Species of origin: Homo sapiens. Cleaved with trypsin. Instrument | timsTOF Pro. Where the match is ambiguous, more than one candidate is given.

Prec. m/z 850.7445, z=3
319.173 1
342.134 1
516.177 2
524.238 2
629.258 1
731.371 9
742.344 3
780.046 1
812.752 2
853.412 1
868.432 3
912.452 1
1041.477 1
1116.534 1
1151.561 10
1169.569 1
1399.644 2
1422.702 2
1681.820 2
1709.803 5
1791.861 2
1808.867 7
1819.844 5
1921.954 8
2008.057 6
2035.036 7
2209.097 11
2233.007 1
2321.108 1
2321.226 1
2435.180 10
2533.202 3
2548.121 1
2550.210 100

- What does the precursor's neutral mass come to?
  It comes to 2549.212 Da, via (m/z − 1.00728) × 3.

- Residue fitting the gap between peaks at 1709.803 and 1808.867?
  Gap of 99.064 observed, consistent with residue mass 99.068 for valine (V).

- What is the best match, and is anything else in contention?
  DPEC[Propionamide]LLVATDRDPWHPLSDGSR
Posterior probability: 99%

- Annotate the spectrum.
  319.173 [y3] | 731.371 [y7] | 868.432 [y8] | 1151.561 [y10] | 1422.702 [y12] | 1709.803 [y15] | 1808.867 [y16] | 1921.954 [y17] | 2035.036 [y18] | 2209.097 [y19] | 1169.569 [y20 2+] | 780.046 [y20 3+] | 2435.180 [y21] | 342.134 [b3] | 516.177 [b4] | 629.258 [b5] | 742.344 [b6] | 912.452 [b8] | 1399.644 [b12] | 1819.844 [b15] | 1116.534 [b19 2+] | 1791.861 [y16-NH3] | 2321.108 [y20-NH3] | 2550.210 [p]